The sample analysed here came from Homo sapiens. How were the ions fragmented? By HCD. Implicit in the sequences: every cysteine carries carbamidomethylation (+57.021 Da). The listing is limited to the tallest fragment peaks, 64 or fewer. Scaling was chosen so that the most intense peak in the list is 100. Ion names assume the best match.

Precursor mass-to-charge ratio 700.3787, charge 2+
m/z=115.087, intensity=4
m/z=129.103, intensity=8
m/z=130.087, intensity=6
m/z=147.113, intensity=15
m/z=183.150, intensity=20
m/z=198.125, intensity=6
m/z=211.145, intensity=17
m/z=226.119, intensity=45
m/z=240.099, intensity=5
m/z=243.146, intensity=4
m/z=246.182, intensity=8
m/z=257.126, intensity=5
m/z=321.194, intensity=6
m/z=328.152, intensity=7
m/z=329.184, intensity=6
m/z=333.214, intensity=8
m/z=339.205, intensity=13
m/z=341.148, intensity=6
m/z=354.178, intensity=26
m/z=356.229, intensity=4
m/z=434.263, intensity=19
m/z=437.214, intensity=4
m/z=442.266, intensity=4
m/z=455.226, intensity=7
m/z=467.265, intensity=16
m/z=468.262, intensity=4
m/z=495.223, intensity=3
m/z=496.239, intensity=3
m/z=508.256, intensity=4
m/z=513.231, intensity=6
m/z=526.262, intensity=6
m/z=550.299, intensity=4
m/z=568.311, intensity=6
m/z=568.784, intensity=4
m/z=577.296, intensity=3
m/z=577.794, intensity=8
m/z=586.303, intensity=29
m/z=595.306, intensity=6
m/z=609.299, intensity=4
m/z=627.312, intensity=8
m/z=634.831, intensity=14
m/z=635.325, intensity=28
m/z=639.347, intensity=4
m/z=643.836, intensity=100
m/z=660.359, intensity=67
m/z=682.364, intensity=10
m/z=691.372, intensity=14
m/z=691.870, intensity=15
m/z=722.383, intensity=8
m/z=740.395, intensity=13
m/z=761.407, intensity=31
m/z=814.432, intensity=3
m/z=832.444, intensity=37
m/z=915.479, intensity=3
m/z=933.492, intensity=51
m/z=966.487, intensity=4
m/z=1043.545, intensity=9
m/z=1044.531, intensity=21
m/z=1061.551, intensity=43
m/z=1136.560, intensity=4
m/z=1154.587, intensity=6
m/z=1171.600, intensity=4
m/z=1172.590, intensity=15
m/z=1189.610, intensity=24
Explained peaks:
- y(1)-H2O, 129.103
- y(1)-NH3, 130.087
- y(1), 147.113
- a(2), 183.150
- int. PQ-CO, 198.125
- b(2), 211.145
- int. PQ, 226.119
- y(2), 246.182
- int. QQ, 257.126
- b(3)-H2O, 321.194
- int. TPE, 328.152
- y(3), 333.214
- b(3), 339.205
- int. PQQ, 354.178
- y(4), 434.263
- int. PQQT, 455.226
- b(4), 467.265
- int. PQQTA, 526.262
- b(5)-H2O, 550.299
- b(5), 568.311
- y(11)-H2O++, 586.303
- y(11)++, 595.306
- int. PQQTAT, 627.312
- y(12)-H2O++, 634.831
- y(12)-NH3++, 635.325
- b(6), 639.347
- y(12)++, 643.836
- y(6), 660.359
- parent-H2O++, 691.372
- parent-NH3++, 691.870
- b(7)-H2O, 722.383
- b(7), 740.395
- y(7), 761.407
- y(8)-H2O, 814.432
- y(8), 832.444
- y(9)-H2O, 915.479
- y(9), 933.492
- b(9), 966.487
- y(10)-H2O, 1043.545
- y(10)-NH3, 1044.531
- y(10), 1061.551
- b(11)-H2O, 1136.560
- y(11)-H2O, 1171.600
- y(11)-NH3, 1172.590
- y(11), 1189.610
Peptide: LPQQTATPETSVK (99%)
Formula: C60H102N16O22; Mass error: +5.3 ppm; Share of listed intensity explained: 90%; Bond coverage: 11 of 12; Protein match: Myosin light chain kinase 2, skeletal/cardiac muscle (MYLK2, Q9H1R3); Protein positions: 97-109; Organism: Homo sapiens; Neutral mass: 1398.743 Da